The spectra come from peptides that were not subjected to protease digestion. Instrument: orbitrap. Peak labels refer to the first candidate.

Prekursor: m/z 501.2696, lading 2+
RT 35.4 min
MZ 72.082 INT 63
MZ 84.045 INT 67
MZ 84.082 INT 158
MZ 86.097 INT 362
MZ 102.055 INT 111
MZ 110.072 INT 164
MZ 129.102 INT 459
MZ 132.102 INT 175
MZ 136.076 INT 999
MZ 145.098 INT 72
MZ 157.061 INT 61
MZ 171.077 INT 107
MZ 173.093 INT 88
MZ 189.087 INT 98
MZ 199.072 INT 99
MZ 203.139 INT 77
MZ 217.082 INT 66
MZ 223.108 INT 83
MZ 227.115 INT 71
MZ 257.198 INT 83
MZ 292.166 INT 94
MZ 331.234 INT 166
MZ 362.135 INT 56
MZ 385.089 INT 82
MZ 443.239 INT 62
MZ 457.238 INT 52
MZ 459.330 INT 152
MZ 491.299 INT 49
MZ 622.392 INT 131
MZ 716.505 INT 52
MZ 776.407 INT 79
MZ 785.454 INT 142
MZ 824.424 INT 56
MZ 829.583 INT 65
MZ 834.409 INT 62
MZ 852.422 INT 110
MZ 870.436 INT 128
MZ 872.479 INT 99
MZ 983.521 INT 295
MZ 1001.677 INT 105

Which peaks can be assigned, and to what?
84.045 = immonium E-H2O; 84.082 = immonium K-NH3; 86.097 = immonium L/I; 102.055 = a1; 132.102 = y1; 136.076 = immonium Y; 189.087 = a2; 199.072 = b2-H2O; 203.139 = y2; 217.082 = b2; 257.198 = int(KK); 292.166 = int(YK); 331.234 = y3; 362.135 = b3-H2O; 459.330 = y4; 491.299 = int(YKKA); 622.392 = y5; 785.454 = y6; 852.422 = b7-H2O; 870.436 = b7

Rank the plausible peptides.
{"ESYYKKAL": "confident"}

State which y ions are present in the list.
y1, y2, y3, y4, y5 and y6.

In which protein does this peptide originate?
Tetratricopeptide repeat protein 14 (TTC14, Q96N46), residues 402 to 409.

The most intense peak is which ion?
The peak at m/z 136.076 is the ion immonium Y, which here means the immonium ion of tyrosine.

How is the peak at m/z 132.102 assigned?
At m/z 132.102 the ion is y1, which denotes the last residue (L), charge 1+.